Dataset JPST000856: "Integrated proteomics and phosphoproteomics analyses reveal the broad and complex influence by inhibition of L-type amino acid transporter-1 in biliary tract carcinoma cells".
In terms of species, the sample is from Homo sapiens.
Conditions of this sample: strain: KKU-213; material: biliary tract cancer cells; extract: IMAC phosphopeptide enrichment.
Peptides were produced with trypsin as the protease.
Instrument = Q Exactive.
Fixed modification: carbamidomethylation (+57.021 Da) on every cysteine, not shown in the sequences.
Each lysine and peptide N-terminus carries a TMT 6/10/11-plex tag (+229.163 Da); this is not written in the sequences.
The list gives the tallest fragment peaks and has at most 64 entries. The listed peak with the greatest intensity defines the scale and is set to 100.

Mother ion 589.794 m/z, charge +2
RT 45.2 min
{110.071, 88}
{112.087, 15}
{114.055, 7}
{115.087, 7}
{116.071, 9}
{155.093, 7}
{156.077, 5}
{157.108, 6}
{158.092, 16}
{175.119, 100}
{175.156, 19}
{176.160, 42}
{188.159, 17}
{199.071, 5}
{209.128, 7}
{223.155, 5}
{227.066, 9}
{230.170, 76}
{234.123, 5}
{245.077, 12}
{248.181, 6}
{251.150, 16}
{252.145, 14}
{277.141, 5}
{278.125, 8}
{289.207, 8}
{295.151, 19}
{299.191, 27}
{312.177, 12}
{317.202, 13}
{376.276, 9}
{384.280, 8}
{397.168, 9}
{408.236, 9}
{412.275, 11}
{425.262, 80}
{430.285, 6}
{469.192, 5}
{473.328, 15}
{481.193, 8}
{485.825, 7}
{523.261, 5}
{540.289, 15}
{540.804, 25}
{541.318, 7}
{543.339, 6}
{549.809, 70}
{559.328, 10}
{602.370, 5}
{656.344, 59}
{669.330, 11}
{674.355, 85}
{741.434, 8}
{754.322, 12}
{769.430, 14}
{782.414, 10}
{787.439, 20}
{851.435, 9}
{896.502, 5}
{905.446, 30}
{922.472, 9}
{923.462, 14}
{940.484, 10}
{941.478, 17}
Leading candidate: S[Phospho]IEDLHR
Match confidence: 50%
Alternative assignments: S[Phospho]LEDIHR, probability 50%
These differ only by I and L, which have the same mass.
Observed mass: 1177.573 Da
Fragment matches (top candidate):
175.12: y1
312.18: y2
425.26: y3
540.29: y4
669.33: y5
782.41: y6
397.17: b1
754.32: b4
157.11: y1-H2O
158.09: y1-NH3
295.15: y2-NH3
408.24: y3-NH3
523.26: y4-NH3
412.28: b2-H3PO4
541.32: b3-H3PO4
656.34: b4-H3PO4
769.43: b5-H3PO4
540.80: prec-H3PO4^2
223.16: internal LH-CO
227.07: internal ED-H2O
245.08: internal ED
251.15: internal LH
110.07: imm. H
112.09: imm. R-NH3
230.17: tag ion